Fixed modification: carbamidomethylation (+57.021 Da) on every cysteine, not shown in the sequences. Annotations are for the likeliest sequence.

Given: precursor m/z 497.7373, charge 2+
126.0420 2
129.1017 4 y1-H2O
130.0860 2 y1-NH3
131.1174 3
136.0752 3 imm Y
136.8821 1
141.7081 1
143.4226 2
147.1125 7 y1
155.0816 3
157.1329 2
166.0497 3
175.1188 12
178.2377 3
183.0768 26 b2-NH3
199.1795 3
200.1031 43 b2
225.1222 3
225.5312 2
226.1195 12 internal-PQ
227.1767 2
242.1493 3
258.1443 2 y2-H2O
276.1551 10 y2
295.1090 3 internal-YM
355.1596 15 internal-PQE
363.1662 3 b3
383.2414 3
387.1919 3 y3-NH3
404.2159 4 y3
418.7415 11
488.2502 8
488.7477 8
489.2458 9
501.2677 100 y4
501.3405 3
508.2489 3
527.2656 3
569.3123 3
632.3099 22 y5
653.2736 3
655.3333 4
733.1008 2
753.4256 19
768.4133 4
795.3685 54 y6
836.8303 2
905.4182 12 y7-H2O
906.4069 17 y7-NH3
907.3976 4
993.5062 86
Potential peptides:
  AQYMPQEK (confident, 99%)
Elemental formula: C43H67N11O14S
Calculated monoisotopic mass: 993.4590 Da
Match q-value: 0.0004
Organism: Trichoplusia ni
Observed mass: 993.460 Da
Stretches of unproven order: A1-Q2

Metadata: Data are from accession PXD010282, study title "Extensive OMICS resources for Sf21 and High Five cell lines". The study covers Spodoptera frugiperda and Trichoplusia ni. Sample details: strain: High Five; material: cells; extract: tryptic peptides, high pH reversed-phase prefractionated; method: MaxQuant Andromeda peak list, HCD FTMS. The protease here was trypsin. These are deconvoluted peaks, so an ion of higher charge, the precursor included, can appear at its 1+ m/z.